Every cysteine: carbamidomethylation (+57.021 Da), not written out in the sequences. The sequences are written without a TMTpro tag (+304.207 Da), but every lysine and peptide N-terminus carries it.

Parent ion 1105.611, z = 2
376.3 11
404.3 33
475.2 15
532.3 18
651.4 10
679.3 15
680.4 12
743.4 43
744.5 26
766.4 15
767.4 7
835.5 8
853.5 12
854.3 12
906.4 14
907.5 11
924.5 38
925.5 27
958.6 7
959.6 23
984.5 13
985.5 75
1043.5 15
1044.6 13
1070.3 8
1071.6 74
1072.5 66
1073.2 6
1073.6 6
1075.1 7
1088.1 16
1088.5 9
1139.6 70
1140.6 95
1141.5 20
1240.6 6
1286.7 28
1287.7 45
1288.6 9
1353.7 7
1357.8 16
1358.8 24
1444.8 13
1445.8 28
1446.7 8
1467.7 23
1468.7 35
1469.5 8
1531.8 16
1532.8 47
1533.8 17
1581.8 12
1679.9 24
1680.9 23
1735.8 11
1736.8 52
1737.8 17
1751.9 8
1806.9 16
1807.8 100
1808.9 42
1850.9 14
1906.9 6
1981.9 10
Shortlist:
1. VAGFSSAFPALDIVAVADR (0.99)
Modifications: only the fixed ones | Molecular formula: C95[13C]7H161N23[15N]2O29 | Calculated monoisotopic mass: 2209.2068 Da | Share of listed intensity explained: 41% | Backbone bonds with an ion: 10 of 18 | Protein: NAD-specific glutamate dehydrogenase, large form (KY5_3163c, A0A291Q8Z4) | Residues: 1508-1526 | Taxon: Streptomyces formicae
Labelled peaks: a1 at 376.3; b1 at 404.3; b2 at 475.2; b3 at 532.3; a4 at 651.4; b4 or y13(2+) at 679.3; y7 at 743.4; y7 isotope at 744.5; b5 at 766.4; b5 isotope at 767.4; b6-H2O at 835.5; b6 at 853.5; b7-H2O at 906.4; b7 at 924.5; b7 isotope at 925.5; a8 at 1043.5; b8 at 1071.6; y11 at 1139.6; y12 at 1286.7; y13 at 1357.8; y14 at 1444.8; b12 at 1467.7; y15 at 1531.8; b14 at 1679.9; b14 isotope at 1680.9; y17 at 1735.8; y18 at 1806.9

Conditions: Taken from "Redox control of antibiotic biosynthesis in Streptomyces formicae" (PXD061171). The specimen is from Streptomyces formicae. Sample details: material: whole-cell biomass; medium: SFM agar; time: 5 days growth. Enzymatic digestion was performed using trypsin. Instrument: Orbitrap Eclipse (fragmentation by CID). Fragment tolerance: 0.5 m/z.